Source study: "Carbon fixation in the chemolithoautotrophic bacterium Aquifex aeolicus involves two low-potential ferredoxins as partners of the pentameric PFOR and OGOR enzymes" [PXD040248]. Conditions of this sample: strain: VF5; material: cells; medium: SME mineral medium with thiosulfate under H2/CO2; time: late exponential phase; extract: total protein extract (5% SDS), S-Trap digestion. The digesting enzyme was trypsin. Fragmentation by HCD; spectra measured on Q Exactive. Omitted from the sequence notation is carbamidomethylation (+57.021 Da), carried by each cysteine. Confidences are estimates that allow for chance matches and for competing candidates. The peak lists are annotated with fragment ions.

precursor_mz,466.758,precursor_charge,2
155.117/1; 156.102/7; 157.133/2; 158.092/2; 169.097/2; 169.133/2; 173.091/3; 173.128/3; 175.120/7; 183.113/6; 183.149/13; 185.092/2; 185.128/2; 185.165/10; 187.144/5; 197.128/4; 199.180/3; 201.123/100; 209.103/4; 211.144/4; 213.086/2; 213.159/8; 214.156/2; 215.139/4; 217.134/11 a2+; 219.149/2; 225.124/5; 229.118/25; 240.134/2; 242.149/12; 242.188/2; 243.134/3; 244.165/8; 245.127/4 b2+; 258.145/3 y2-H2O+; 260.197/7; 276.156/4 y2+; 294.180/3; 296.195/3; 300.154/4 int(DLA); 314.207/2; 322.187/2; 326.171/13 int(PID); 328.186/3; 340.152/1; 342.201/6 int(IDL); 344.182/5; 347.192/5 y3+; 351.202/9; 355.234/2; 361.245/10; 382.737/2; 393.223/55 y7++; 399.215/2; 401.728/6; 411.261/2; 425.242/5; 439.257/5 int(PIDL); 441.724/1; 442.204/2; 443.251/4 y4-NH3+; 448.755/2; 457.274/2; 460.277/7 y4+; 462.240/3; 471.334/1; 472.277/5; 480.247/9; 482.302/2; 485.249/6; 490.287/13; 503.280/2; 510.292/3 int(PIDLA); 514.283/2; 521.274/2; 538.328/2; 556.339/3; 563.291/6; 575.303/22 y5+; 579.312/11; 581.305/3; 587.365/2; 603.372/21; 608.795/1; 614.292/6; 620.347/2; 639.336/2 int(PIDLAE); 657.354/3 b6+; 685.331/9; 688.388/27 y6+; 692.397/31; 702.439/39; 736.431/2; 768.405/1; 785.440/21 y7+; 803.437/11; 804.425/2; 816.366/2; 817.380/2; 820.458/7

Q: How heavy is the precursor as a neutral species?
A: Mass (neutral) 931.501 Da, computed as (m/z − 1.00728) × 2.

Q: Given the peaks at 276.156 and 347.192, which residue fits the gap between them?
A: Between the peaks lies a gap of 71.036, matching alanine (A), for which the residue mass is 71.037.

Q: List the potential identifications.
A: FPIDLAEK (firm)

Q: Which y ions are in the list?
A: y2, y3, y4, y5, y6 and y7.